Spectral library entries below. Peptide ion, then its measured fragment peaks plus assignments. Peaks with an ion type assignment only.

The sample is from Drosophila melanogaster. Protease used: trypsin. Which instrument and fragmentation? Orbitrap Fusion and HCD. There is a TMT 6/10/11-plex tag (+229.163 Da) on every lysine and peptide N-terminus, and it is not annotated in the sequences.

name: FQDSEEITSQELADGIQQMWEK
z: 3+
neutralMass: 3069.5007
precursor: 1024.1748
mass_to_charge: [120.081, 159.092, 189.087, 215.139, 216.098, 230.170, 240.098, 244.092, 257.124, 258.108, 345.140, 376.275, 377.238, 446.187, 487.308, 505.297, 505.318, 620.324, 691.397, 707.355, 808.403, 822.438, 836.398, 932.485, 933.469, 937.446, 950.496, 965.441, 1050.529, 1060.537, 1061.528, 1078.518, 1161.560, 1179.572, 1248.589, 1248.658, 1266.603, 1363.687, 1394.660, 1434.719, 1435.724, 1523.705]
RelativeIntensity: [0.04, 0.09, 0.04, 0.06, 0.11, 0.48, 0.09, 0.05, 0.07, 0.11, 0.09, 0.52, 0.07, 0.06, 0.05, 0.07, 0.37, 0.29, 0.52, 0.11, 0.06, 0.30, 0.31, 0.04, 0.08, 0.12, 0.20, 1.00, 0.07, 0.04, 0.10, 0.47, 0.10, 0.24, 0.07, 0.10, 0.08, 0.09, 0.04, 0.05, 0.06, 0.08]
ion: ["immonium F", "immonium W", "TS internal", "IT internal", "SQ internal", "intact tag", "QE-H2O internal", "QD internal", "QQ internal", "QE internal", "SQE internal", "y1", "b1", "QMW internal", "y2-H2O", "b2", "y2", "b3", "y3", "b4", "a5", "y4", "b5", "y5-H2O", "y5-NH3", "a6", "y5", "b6", "a7", "y6-H2O", "y6-NH3", "b7", "b8-H2O", "b8", "b9-H2O", "y8", "b9", "y9", "b10", "y10", "y10 iso1", "b11"]
Certainty: secure, 99%

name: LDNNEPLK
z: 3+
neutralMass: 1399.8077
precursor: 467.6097
mass_to_charge: [183.149, 211.144, 230.170, 293.710, 315.260, 343.255, 359.249, 376.276, 458.282, 489.360, 544.330, 554.314, 555.298, 568.403, 572.325, 586.413, 658.373, 669.342, 686.368, 697.446, 787.416, 798.385, 815.411]
RelativeIntensity: [0.12, 0.02, 0.45, 0.10, 0.13, 0.34, 0.02, 0.92, 0.63, 0.70, 0.13, 0.04, 0.03, 0.02, 0.72, 1.00, 0.34, 0.10, 0.63, 0.03, 0.14, 0.11, 0.12]
ion: ["PL-CO internal", "PL internal", "intact tag", "y3++", "a1", "b1", "y1-NH3", "y1", "b2", "y2", "a3", "b3-H2O", "b3-NH3", "y3-H2O", "b3", "y3", "a4", "b4-NH3", "b4", "y4-H2O", "a5", "b5-NH3", "b5"]
Certainty: secure, 99%

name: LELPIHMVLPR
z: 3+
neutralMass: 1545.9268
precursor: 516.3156
mass_to_charge: [158.092, 175.119, 183.149, 203.121, 211.144, 230.170, 231.116, 241.112, 255.145, 269.106, 272.171, 315.259, 343.254, 368.175, 368.229, 376.715, 382.190, 385.255, 444.302, 466.791, 467.293, 472.296, 481.259, 484.324, 532.311, 532.814, 557.386, 585.381, 615.364, 682.433, 735.395, 752.423, 767.523, 795.517, 865.507, 866.511, 962.560]
RelativeIntensity: [0.03, 0.08, 0.04, 0.04, 0.01, 0.11, 0.05, 0.03, 0.30, 0.11, 0.14, 0.06, 0.15, 0.06, 0.05, 0.17, 0.01, 0.10, 0.09, 0.09, 0.10, 0.66, 0.06, 0.43, 0.02, 0.02, 0.12, 1.00, 0.74, 0.29, 0.02, 0.34, 0.16, 0.43, 0.05, 0.05, 0.05]
ion: ["y1-NH3", "y1", "LP-CO internal", "MV-CO internal", "LP internal", "intact tag", "MV internal", "HM-CO internal", "y2-NH3", "HM internal", "y2", "a1", "b1", "HMV internal", "y3-NH3", "y6++", "IHM internal", "y3", "a2", "b6++", "y4-NH3", "b2", "IHMV internal", "y4", "b7++", "b7++ iso1", "a3", "b3", "y5", "b4", "y6-NH3", "y6", "a5", "b5", "y7", "y7 iso1", "y8"]
Certainty: secure, 99%